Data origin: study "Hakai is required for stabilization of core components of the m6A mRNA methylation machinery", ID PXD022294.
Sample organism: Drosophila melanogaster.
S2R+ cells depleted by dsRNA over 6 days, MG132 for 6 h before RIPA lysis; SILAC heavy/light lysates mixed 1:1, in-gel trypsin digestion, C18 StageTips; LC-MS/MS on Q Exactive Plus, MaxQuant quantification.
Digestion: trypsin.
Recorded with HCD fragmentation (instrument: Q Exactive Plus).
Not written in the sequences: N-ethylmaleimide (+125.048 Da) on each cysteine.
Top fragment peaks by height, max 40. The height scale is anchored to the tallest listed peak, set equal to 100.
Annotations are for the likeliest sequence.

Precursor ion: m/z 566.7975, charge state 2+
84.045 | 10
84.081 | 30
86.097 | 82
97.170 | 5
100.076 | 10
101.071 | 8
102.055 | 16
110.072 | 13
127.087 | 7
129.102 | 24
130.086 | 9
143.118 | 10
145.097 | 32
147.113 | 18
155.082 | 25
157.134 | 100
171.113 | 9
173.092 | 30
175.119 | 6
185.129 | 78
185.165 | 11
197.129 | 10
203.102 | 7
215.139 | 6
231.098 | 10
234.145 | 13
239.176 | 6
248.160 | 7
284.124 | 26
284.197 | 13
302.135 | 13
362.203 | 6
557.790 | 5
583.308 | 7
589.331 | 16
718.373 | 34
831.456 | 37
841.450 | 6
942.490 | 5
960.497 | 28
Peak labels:
y1+ 147.113
y2+ 234.145
y3+ 362.203
y5+ 589.331
y6+ 718.373
y7+ 831.456
y8+ 960.497
b2+ 173.092
b3+ 302.135
y1-H2O+ 129.102
y1-NH3+ 130.086
y8-H2O+ 942.490
b2-H2O+ 155.082
b3-H2O+ 284.124
a2+ 145.097
p-H2O++ 557.790
int(TE-CO) 203.102
int(TE) 231.098
immonium E-H2O 84.045
immonium K-NH3 84.081
immonium L/I 86.097
immonium Q 101.071
immonium E 102.055
Top candidate: ATEIENLQSK
Assignment confidence: near certain, 99%
Modifications: none | Elemental formula: C47H81N13O19 | Theoretical neutral mass: 1131.5772 Da | Cleavages seen: 7 of 9 | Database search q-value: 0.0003 | Protein: Rho-associated protein kinase (Rok, Q9U779) | Location: 1096-1105 | Taxon: Drosophila melanogaster | Precursor neutral mass: 1131.580 Da